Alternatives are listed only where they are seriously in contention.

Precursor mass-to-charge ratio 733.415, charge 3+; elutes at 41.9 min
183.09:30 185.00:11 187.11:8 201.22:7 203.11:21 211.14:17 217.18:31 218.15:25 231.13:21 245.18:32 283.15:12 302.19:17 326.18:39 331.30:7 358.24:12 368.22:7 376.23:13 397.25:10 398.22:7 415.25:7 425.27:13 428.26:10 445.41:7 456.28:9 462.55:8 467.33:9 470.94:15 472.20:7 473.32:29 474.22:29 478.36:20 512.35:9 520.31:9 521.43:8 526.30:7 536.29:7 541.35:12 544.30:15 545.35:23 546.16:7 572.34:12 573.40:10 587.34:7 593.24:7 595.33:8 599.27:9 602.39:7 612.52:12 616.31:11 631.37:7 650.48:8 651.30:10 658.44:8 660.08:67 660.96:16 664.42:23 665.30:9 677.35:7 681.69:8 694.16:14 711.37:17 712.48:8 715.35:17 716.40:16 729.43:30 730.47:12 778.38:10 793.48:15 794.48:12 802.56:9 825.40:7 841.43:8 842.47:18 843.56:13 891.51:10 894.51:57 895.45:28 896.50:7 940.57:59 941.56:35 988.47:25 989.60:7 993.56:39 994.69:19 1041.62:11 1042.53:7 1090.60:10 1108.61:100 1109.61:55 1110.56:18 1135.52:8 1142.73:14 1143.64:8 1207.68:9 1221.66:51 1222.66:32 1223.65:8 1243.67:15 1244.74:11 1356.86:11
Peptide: TEAISNLIITTTPNAIAVLDK
Confidence in the match: 98%
Modified residues: none
Intensity explained: 27%
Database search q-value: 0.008
Order not shown by the fragments: T1-E2, S5-N6, N14-A15, A17-K21
Ion assignments: a2+ = 203.11, b2+ = 231.13, y2-NH3+ = 245.18, b3+ = 302.19, y3-NH3+ = 358.24, b4-H2O+ = 397.25, b4+ = 415.25, y4-H2O+ = 456.28, y9++ = 470.94, y5+ = 545.35, y5+ 13C = 546.16, b6-NH3+ = 599.27, b6+ = 616.31, y6+ = 658.44, b7-H2O+ or y7-H2O+ = 711.37, y7+ or b7+ = 729.43, b8+ = 842.47, y8+ = 843.56, y9+ = 940.57, y9+ 13C = 941.56, y10+ = 1041.62, y10+ 13C = 1042.53, y11+ = 1142.73, y11+ 13C = 1143.64, y12+ = 1243.67, y12+ 13C = 1244.74, y13+ = 1356.86

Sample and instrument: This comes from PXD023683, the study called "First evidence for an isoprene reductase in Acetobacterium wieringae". Conditions of this sample: organism: enrichment culture (Acetobacterium wieringae and Comamonas sp.); material: cells; medium: H2/bicarbonate minimal medium; treatment: no isoprene; time: 10 days. Proteolysis was carried out with trypsin. Setup: Orbitrap Fusion Lumos, HCD. Fragment masses are of low resolution, good to about 0.5 m/z.